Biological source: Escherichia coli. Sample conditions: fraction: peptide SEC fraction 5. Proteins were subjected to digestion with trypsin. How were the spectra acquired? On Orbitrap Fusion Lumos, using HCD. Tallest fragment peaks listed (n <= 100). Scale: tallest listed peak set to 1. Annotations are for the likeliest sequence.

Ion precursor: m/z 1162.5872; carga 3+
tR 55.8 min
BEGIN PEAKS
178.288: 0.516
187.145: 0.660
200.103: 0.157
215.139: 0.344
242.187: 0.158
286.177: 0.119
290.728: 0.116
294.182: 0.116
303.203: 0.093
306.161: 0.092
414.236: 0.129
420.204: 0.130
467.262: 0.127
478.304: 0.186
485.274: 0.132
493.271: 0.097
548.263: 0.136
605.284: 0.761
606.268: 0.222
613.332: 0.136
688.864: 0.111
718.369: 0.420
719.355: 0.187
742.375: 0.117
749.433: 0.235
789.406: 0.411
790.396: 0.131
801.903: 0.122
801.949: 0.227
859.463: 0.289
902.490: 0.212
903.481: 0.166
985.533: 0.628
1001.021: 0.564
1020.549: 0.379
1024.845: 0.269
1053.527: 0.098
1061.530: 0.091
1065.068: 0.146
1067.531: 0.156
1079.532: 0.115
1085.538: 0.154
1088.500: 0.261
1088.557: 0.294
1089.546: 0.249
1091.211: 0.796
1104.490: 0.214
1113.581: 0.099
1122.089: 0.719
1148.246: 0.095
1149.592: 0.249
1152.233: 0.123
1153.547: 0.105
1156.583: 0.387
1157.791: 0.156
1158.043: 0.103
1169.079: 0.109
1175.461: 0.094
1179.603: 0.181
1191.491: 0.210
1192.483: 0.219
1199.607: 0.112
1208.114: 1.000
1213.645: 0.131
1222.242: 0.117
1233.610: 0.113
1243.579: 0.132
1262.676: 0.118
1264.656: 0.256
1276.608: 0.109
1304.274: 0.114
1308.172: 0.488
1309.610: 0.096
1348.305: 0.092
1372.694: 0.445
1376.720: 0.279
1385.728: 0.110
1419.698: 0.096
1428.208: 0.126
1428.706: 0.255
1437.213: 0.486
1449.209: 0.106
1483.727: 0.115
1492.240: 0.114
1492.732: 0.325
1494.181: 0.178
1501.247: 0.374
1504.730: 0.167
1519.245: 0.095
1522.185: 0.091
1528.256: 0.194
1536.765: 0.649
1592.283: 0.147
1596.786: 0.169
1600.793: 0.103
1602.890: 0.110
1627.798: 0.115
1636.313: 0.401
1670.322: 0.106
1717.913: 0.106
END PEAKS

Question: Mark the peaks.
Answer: 187.15 = a2; 200.10 = int(AQ); 215.14 = b2; 286.18 = b3; 294.18 = y2; 414.24 = b4; 467.26 = b5-H2O; 478.30 = y4; 485.27 = b5; 613.33 = b6; 688.86 = y12++; 742.38 = b7; 749.43 = y6; 801.95 = y14++; 859.46 = y15++; 1001.02 = y18++; 1020.55 = y9; 1053.53 = b10-H2O; 1065.07 = y19++; 1067.53 = y29+++; 1091.21 = y30+++; 1113.58 = y20-NH3++; 1122.09 = y20++; 1149.59 = y10; 1156.58 = parent-H2O+++; 1169.08 = b22++; 1179.60 = y21++; 1199.61 = y22-NH3++; 1208.11 = y22++; 1233.61 = b23++; 1243.58 = b12; 1262.68 = y11; 1264.66 = y23++; 1308.17 = y24++; 1372.69 = y25++; 1376.72 = y12; 1428.21 = y26-H2O++; 1428.71 = y26-NH3++; 1437.21 = y26++; 1492.24 = y27-H2O++; 1492.73 = y27-NH3++; 1501.25 = y27++; 1504.73 = b28++; 1528.26 = y28-NH3++; 1536.77 = y28++; 1592.28 = y29-NH3++; 1596.79 = b30++; 1600.79 = y29++; 1602.89 = y14; 1627.80 = y30-NH3++; 1636.31 = y30++; 1670.32 = b31++; 1717.91 = y15

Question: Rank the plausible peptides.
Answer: TIAQAQEESLGDNKPADDLLNLEGVDRDLAFK
Confidence: almost certain
Could also be: -